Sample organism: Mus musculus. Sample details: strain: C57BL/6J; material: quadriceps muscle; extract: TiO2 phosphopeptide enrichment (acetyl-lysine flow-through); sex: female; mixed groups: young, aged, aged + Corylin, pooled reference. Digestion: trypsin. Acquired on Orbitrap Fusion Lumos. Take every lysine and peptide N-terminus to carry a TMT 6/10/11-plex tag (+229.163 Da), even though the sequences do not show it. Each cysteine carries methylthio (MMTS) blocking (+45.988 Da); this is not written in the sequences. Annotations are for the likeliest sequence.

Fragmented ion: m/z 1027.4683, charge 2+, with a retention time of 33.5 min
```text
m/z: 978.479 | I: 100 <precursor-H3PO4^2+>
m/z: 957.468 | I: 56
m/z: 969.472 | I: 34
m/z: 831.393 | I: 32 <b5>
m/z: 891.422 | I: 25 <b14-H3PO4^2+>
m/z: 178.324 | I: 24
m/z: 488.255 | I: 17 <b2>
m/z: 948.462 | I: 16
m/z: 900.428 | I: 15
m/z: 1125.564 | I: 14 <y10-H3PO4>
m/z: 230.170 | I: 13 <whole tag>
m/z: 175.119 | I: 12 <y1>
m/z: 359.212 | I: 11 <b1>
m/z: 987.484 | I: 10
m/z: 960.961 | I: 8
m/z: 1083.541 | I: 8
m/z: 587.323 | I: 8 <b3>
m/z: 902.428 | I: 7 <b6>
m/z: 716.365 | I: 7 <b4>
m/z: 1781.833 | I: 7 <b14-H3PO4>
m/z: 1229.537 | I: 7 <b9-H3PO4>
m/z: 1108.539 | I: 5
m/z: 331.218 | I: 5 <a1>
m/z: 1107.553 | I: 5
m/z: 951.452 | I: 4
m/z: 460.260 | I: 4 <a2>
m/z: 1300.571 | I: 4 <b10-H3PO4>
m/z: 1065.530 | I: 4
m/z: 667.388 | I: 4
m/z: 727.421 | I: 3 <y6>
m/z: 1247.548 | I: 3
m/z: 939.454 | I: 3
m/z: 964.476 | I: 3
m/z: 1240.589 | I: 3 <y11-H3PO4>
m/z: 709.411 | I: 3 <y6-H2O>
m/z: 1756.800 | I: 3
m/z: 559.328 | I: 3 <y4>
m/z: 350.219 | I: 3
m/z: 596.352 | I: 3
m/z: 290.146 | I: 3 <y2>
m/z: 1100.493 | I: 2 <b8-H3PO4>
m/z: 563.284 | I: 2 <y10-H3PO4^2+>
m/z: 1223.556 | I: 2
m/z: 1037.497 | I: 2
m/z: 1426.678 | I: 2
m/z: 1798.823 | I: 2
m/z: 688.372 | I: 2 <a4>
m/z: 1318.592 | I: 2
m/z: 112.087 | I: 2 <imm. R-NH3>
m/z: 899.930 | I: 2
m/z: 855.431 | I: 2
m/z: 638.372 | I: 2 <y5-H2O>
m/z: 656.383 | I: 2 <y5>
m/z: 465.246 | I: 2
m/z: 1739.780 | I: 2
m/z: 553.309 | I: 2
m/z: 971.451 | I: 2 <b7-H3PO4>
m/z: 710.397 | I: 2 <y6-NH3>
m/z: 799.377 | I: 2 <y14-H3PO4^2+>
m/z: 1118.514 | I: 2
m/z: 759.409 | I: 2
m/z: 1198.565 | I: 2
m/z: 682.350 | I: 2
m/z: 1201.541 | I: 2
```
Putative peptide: EEVEDAS[Phospho]EEAPLRDR
Posterior probability: 0.99
Also possible: none found
Formula: C78[13C]4H134N22[15N]O36P | Matched intensity: 56% | Cleavage: one end was not made by the enzyme